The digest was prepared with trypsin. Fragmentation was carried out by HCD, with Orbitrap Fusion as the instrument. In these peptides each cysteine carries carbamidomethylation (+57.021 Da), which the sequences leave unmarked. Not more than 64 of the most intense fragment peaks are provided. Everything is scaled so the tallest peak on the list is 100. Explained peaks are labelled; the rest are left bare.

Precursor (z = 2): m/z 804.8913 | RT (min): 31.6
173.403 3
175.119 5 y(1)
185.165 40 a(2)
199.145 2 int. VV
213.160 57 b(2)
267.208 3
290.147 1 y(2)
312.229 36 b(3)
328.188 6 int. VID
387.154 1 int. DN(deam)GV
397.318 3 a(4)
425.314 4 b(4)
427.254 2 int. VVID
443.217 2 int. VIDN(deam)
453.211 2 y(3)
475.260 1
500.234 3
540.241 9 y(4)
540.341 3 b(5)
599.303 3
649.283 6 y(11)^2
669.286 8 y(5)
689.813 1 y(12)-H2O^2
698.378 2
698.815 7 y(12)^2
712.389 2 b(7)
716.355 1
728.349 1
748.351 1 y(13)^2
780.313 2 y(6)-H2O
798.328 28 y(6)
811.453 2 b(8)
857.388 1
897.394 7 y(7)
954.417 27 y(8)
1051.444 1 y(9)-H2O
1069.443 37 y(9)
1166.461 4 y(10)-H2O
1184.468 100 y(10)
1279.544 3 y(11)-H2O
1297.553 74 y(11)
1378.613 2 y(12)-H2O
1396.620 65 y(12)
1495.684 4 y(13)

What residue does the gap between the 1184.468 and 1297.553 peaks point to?
Observed 113.085, residue mass 113.084, matched to leucine or isoleucine (L/I).

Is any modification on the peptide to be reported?
Yes. Modification(s): deamidation on N6.

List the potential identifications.
1. IVVIDN(deam)GVEESYDR	confident

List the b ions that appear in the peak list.
b2, b3, b4, b5, b7 and b8.